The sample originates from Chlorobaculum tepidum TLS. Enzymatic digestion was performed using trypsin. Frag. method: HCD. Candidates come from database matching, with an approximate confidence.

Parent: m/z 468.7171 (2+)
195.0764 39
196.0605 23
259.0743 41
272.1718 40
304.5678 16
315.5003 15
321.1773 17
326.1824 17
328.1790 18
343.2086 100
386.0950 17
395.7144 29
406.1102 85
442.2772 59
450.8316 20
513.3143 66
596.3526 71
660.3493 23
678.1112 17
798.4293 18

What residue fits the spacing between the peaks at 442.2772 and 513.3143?
The residue matching the gap of 71.0371 is alanine (A), residue mass 71.0371.

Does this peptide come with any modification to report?
Yes, this peptide carries oxidation on M2 and oxidation on M3.

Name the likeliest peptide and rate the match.
EM(+15.99)M(+15.99)AVAPR (very high)

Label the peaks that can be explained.
y3 343.2086 | b3-H2O 406.1102 | y6-CH4SO 596.3526 | y5 513.3143 | y4 442.2772 | b2-H2O 259.0743 | y2 272.1718 | y6 660.3493 | y3-NH3 326.1824

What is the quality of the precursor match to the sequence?
Error -0.9 ppm vs. calculated m/z 468.7175.